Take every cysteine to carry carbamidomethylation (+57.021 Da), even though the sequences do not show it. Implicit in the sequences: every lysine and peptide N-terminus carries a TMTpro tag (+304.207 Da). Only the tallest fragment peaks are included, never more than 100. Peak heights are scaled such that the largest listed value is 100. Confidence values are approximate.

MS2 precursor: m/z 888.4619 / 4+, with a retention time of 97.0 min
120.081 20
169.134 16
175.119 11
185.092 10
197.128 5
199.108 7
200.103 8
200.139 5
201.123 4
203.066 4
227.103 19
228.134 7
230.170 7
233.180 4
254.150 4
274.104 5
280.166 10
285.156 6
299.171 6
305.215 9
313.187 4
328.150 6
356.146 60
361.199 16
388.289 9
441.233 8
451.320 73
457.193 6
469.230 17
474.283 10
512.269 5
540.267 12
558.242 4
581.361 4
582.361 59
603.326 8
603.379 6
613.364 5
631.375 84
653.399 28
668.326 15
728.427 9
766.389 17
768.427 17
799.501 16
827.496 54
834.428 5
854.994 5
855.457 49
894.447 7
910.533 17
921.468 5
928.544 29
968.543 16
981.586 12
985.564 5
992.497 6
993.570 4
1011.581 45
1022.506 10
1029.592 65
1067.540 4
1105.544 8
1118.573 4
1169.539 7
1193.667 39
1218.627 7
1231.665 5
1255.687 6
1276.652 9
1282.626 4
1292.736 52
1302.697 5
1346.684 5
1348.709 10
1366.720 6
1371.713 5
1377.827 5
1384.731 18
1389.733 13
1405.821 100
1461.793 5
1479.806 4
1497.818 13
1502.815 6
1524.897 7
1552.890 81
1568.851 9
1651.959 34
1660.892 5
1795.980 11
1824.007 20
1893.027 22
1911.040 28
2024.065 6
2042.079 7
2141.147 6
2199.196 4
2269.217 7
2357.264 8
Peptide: DKEPDVLFVGDSMVQLM(ox)QQYEIWR (0.99)
Elemental formula: C147[13C]14H250N34[15N]4O47S2
Theoretical neutral mass: 3549.8133 Da
Mass error: +1.5 ppm
Matched intensity: 37%
Cleavages seen: 20 of 23
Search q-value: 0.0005
Source protein: Platelet-activating factor acetylhydrolase IB subunit alpha2 (Pafah1b2, O35264)
Location: 37-60
Protein's organism: Rattus norvegicus
Stretches of unproven order: D1-E3, P4-D5
Fragment annotation: b7 = 1405.821 | b8 = 1552.890 | b6 = 1292.736 | b5 = 1193.667 | b9 = 1651.959 | b12 = 1911.040 | b12-H2O = 1893.027 | immonium F = 120.081 | b11 = 1824.007 | y5 = 766.389 | b8-NH3^2 = 768.427 | y2 = 361.199 | b3 = 981.586 | y1 = 175.119 | y7 = 1022.506 | y3 = 474.283 | cleaved tag = 305.215 | y4 = 603.326 | y8-CH4SO = 1105.544 | y6 = 894.447 | b15 = 2269.217 | a8 = 1524.897 | y8 = 1169.539 | b13 = 2042.079 | y9-CH4SO = 1218.627 | b13-H2O = 2024.065 | b14 = 2141.147 | a7 = 1377.827 | y10-CH4SO = 1346.684 | b10^2 = 854.994 | y9 = 1282.626

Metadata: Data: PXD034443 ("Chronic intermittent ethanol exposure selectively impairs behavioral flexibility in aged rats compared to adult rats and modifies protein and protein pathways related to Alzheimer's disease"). The sample derives from Rattus norvegicus. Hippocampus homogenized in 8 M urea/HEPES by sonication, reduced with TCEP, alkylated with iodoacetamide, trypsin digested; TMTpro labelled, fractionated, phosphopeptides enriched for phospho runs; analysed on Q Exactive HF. Sample details: material: hippocampus; time: aged (70 weeks old at start); tmt mix: ethanol gavage and water gavage rats; fraction: 2. enzyme=trypsin. Mass spectrometer used: Q Exactive HF.